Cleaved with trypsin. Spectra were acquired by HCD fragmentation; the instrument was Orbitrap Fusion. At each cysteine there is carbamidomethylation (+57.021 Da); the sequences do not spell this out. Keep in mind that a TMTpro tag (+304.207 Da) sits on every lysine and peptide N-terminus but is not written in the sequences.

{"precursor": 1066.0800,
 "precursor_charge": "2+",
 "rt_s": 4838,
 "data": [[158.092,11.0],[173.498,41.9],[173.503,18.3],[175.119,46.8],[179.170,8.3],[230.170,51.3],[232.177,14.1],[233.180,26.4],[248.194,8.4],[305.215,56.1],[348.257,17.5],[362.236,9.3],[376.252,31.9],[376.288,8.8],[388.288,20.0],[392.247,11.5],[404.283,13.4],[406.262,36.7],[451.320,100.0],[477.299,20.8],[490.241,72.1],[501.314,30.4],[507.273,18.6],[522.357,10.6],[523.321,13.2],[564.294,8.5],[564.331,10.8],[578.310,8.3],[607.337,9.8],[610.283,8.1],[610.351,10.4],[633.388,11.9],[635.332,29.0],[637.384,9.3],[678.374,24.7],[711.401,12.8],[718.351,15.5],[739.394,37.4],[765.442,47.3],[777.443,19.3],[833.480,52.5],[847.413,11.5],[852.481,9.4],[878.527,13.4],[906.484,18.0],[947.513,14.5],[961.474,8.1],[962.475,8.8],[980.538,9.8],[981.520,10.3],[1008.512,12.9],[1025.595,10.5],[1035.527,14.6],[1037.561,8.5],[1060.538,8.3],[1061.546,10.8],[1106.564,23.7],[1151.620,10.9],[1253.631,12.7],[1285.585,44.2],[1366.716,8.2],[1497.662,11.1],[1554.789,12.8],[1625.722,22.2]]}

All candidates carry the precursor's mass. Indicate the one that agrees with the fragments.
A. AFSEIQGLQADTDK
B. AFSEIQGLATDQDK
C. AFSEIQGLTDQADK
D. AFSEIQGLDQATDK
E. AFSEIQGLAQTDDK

Final answer: C, AFSEIQGLTDQADK. Matched b and y ions per candidate: 10 for A, 10 for B, 13 for C, 10 for D and 10 for E.

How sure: very strong, 99%
Assignments: y1 at 451.320, whole tag at 305.215, y4 at 765.442, b4 at 739.394, b1 at 376.252, a1 at 348.257, b2 at 523.321, a4 at 711.401, y8 at 1151.620, b3 at 610.351, y6 at 981.520, b6 at 980.538, b5 at 852.481, y3 at 637.384, b7 at 1037.561, b10 at 1366.716